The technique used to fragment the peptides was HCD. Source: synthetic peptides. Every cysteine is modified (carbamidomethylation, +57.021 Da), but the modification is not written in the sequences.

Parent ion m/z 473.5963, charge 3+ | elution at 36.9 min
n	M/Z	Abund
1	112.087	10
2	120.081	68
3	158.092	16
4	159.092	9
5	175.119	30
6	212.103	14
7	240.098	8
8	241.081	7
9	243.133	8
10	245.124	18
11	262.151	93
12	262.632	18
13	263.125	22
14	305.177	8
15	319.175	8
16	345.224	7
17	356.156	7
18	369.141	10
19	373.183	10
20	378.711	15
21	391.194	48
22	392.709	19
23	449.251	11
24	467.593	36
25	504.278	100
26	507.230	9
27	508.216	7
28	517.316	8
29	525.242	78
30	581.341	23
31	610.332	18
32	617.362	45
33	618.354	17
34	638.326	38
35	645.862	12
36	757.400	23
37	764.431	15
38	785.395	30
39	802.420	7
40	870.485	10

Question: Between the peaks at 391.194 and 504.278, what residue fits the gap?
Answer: The distance between the peaks is 113.084, which fits the residue mass of leucine or isoleucine (L/I), 113.084.

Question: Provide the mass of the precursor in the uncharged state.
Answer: From (m/z − 1.00728) × 3 we get 1417.767 Da.

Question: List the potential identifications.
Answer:
1) QEQRLFILESR (99%)

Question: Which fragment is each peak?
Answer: {"imm(R-17)": 112.087, "imm(F)": 120.081, "y1-17": 158.092, "y1": 175.119, "b2-18": 240.098, "b2-17": 241.081, "int(LE)": 243.133, "y2-17": 245.124, "y2": 262.151, "b4-18^2": 262.632, "b4-17^2": 263.125, "b5-18^2": 319.175, "b3-17": 369.141, "y3-18": 373.183, "y3": 391.194, "b6-18^2": 392.709, "b7-18^2": 449.251, "prec-18^3": 467.593, "y4": 504.278, "y8^2": 517.316, "b4-17": 525.242, "y9^2": 581.341, "y5": 617.362, "b5-17": 638.326, "y10^2": 645.862, "y6": 764.431, "b6-17": 785.395, "b6": 802.420}

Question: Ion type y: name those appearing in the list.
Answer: y1, y2, y3, y4, y5, y6, y8, y9 and y10.

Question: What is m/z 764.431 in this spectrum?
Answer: Peak m/z 764.431 -> y6: the last 6 residues (FILESR), charge 1+.